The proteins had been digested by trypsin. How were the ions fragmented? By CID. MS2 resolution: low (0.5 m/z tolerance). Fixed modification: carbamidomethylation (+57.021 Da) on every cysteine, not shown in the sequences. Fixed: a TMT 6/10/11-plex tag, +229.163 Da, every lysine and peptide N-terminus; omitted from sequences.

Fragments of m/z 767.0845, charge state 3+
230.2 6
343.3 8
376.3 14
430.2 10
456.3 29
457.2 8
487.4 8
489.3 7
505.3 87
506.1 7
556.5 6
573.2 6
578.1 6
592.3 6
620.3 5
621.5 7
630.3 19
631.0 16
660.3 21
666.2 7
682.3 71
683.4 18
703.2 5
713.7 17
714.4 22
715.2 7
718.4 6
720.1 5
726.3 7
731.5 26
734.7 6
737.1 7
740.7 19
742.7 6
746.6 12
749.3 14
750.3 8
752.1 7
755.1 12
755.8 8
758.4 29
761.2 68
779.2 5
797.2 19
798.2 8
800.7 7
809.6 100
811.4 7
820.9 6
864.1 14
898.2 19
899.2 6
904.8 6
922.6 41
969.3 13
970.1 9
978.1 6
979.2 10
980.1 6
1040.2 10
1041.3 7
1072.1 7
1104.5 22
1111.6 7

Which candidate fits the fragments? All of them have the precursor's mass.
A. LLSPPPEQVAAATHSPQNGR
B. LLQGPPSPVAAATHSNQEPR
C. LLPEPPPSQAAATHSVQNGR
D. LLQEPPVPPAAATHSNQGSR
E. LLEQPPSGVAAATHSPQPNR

C, sequence LLPEPPPSQAAATHSVQNGR.

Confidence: 99%
Ion assignments: 343.3 [b1] | 456.3 [b2] | 457.2 [b2 iso1] | 573.2 [y5] | 620.3 [y12 2+] | 630.3 [b10 2+] | 660.3 [y6] | 682.3 [b4] | 683.4 [b4 iso1] | 797.2 [y7] | 798.2 [y7 iso1] | 809.6 [y16 2+] | 864.1 [b15 2+] | 898.2 [y8] | 899.2 [y8 iso1] | 922.6 [y18 2+] | 969.3 [y9] | 979.2 [y19 2+] | 1040.2 [y10] | 1041.3 [y10 iso1] | 1111.6 [y11]